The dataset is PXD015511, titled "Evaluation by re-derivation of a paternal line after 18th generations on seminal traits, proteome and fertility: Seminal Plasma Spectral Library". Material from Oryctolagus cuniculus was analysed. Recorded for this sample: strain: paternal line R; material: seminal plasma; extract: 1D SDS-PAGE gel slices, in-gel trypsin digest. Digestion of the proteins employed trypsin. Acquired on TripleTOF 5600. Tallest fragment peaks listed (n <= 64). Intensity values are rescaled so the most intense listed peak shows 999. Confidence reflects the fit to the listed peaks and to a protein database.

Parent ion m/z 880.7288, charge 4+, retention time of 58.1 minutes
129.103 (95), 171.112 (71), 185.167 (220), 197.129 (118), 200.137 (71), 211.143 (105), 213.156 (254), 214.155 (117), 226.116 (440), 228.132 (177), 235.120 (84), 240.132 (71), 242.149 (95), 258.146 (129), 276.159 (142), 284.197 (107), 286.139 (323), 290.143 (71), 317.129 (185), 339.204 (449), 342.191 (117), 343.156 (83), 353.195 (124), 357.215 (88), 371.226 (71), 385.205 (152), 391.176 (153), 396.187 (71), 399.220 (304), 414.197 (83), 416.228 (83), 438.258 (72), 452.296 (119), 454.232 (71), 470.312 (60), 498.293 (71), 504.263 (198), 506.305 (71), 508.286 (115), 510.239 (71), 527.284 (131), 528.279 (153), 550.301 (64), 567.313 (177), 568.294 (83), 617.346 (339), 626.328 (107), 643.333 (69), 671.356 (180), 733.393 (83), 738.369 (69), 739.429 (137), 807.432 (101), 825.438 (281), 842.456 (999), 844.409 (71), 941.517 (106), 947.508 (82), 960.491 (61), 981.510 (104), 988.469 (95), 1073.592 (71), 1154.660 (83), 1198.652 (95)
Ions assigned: 276.159 (y2 +EK), 391.176 (y3 +D), 504.263 (y4 +I), 617.346 (y5 +L), 842.456 (y7 +PQ), 941.517 (y8 +V), 1154.660 (y10 +NV), 825.438 (y22^3+), 213.156 (b2 +IV), 284.197 (b3 +A), 399.220 (b4 +D), 498.293 (b5 +V), 739.429 (b7 +QI), 129.103 (y1-18), 258.146 (y2-18), 960.491 (b18-17^2+), 185.167 (a2), 371.226 (a4), 286.139 (internal-VAD), 343.156 (internal-DVQ), 385.205 (internal-VADV), 414.197 (internal-ADVQ), 528.279 (internal-PGYPI), 567.313 (internal-PQLID)
What it could be:
* IVADVQIYSGLLHPGYPIMGQLNVVPQLIDEK (highly likely)
PTMs: none; Molecular formula: C162H259N39O46S; Calculated monoisotopic mass: 3518.8847 Da; Matched intensity: 51%; Cleavages seen: 13 of 31; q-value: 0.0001; Observed mass: 3518.886 Da; Order not shown by the fragments: I1-V2, Q6-I7, Y8-G10, L11-L22, N23-V24, P26-Q27, E31-K32